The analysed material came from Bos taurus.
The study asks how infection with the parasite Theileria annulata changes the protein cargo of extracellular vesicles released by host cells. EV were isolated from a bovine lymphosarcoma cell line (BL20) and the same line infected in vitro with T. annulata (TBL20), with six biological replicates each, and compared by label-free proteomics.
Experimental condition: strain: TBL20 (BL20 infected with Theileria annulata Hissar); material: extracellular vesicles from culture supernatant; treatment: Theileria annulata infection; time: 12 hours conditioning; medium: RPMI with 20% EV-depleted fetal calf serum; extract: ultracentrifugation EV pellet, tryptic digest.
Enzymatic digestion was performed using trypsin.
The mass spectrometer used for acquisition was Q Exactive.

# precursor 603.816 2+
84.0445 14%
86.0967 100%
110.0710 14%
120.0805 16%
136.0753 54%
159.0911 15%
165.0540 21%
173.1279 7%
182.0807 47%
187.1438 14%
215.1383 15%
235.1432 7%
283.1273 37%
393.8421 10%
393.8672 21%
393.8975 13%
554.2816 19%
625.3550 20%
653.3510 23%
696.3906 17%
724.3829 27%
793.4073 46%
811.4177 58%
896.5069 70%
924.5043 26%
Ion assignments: 182.0807 -> y1, 283.1273 -> y2, 554.2816 -> b4, 653.3510 -> b5, 724.3829 -> b6, 811.4177 -> b7, 924.5043 -> b8, 793.4073 -> b7-H2O, 625.3550 -> a5, 696.3906 -> a6, 896.5069 -> a8, 187.1438 -> int LT-CO, 215.1383 -> int LT, 86.0967 -> Imm-L/I, 136.0753 -> Imm-Y, 159.0911 -> Imm-W
What it could be:
1. RPWNVASLTY 99%
Modifications: none; Chemical formula: C56H83N15O15; Matched intensity: 83%; Protein match: Complement component C9 (C9, Q3MHN2); Measured neutral mass: 1205.617 Da; Specificity: one end was not made by the enzyme; Order not shown by the fragments: R1-N4